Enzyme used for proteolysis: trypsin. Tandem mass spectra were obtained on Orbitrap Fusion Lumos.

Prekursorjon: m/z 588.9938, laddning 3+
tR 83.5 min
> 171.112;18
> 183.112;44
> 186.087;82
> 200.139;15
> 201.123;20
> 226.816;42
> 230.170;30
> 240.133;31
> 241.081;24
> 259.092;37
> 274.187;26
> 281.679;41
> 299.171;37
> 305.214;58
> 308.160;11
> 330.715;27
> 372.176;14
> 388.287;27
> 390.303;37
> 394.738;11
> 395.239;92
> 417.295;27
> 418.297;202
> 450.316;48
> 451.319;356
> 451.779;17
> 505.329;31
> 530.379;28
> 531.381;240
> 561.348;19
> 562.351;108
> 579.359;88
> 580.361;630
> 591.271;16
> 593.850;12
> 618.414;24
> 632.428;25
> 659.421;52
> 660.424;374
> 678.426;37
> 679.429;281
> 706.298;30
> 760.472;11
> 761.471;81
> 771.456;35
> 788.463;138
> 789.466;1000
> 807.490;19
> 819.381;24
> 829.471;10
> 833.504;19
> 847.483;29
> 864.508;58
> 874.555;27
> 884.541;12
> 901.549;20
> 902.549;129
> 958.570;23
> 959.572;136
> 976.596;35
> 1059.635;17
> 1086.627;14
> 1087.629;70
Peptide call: (tmtpro)-TVLTNLLDSDDVR (highly likely)
PTMs: a TMTpro tag on the N-terminus
Formula: C69[13C]7H130N18[15N]2O27
Residues whose order the peaks leave open: T1-V2, T4-N5, S9-D11, V12-R13
Matched peaks:
mz,ion
274.187,y2
305.214,tag ion
505.329,b2
591.271,y5
618.414,b3
706.298,y6
819.381,y7
833.504,b5